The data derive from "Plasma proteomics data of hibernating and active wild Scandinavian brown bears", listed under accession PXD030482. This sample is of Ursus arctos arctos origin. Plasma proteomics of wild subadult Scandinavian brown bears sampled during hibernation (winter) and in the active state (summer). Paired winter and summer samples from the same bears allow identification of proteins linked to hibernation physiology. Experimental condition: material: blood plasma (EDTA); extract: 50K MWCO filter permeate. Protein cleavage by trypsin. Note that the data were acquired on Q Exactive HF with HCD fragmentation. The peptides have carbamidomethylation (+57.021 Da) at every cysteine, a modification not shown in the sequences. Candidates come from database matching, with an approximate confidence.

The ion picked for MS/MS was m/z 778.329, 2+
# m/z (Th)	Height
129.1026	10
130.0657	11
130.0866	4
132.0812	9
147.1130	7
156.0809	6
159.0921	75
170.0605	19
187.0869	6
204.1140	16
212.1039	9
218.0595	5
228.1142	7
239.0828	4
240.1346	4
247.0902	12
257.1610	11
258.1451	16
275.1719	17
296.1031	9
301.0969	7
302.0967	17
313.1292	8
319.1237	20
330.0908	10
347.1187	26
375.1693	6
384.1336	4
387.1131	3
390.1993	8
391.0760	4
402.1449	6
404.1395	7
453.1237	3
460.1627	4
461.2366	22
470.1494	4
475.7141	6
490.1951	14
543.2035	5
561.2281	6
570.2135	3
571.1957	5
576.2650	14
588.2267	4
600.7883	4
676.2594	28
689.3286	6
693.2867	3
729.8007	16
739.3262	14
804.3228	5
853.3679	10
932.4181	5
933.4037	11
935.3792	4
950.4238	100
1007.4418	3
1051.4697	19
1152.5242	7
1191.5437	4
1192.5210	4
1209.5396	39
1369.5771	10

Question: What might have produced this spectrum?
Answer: WCGTTPNYDADQK
Confidence: confident

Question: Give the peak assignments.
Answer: y1-H2O+ = 129.1026, y1-NH3+ = 130.0866, y1+ = 147.1130, Imm-W = 159.0921, PN internal = 212.1039, CG internal = 218.0595, y2-H2O+ = 257.1610, y2-NH3+ = 258.1451, y2+ = 275.1719, DAD internal = 302.0967, a2+ = 319.1237, b2+ = 347.1187, PNY internal = 375.1693, y3+ = 390.1993, b3+ = 404.1395, y4+ = 461.2366, y8++ = 475.7141, PNYD internal = 490.1951, PNYDA internal = 561.2281, y5+ = 576.2650, b5-H2O+ = 588.2267, PNYDAD internal = 676.2594, y6+ = 739.3262, y7+ = 853.3679, y8-H2O+ = 932.4181, y8-NH3+ = 933.4037, y8+ = 950.4238, y9+ = 1051.4697, y10+ = 1152.5242, y11-NH3+ = 1192.5210, y11+ = 1209.5396, y12+ = 1369.5771

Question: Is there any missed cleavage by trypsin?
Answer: Missed cleavages: none.

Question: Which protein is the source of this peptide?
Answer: Fibronectin (FN1, A0A452SIQ8, Ursus americanus), residues 445 to 457; the same sequence is also encoded elsewhere (other genes: 1).

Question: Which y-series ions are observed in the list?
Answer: y1, y2, y3, y4, y5, y6, y7, y8, y9, y10, y11 and y12.

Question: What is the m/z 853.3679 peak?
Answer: Identity of m/z 853.3679: y7+ - the last 7 residues (NYDADQK), charge 1+.